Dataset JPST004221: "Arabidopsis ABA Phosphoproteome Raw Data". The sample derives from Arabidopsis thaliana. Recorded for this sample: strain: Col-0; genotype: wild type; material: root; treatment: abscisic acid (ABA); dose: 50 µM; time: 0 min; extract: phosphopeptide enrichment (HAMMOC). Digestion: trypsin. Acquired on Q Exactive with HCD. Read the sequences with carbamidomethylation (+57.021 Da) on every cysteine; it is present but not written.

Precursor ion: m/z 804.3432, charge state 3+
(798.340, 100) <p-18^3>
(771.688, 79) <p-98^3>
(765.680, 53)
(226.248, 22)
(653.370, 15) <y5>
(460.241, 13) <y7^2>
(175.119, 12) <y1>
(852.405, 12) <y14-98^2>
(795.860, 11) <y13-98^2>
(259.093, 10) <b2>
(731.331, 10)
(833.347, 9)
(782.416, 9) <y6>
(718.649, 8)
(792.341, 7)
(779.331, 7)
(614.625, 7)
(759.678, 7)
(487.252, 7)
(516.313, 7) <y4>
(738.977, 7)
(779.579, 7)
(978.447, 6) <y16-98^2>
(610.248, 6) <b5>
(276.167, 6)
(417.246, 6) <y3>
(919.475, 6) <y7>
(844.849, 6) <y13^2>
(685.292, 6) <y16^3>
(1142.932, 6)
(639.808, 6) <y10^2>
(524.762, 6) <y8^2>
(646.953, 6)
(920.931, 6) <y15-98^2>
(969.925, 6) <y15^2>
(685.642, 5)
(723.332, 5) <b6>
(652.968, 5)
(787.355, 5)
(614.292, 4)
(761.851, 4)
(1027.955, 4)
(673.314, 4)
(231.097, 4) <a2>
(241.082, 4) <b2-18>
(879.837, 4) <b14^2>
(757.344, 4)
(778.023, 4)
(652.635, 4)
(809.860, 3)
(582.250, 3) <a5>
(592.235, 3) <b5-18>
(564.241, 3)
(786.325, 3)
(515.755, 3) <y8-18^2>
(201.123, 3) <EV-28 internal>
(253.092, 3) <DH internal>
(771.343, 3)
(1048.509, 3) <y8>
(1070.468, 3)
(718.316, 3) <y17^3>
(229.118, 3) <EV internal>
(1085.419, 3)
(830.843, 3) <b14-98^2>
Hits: {"EEVDHIS(ph)NETEEHEHVLER": 0.98}
Precursor error: +0.1 ppm; Matched intensity: 62%; Backbone bonds with an ion: 13 of 18; Neutral mass: 2410.008 Da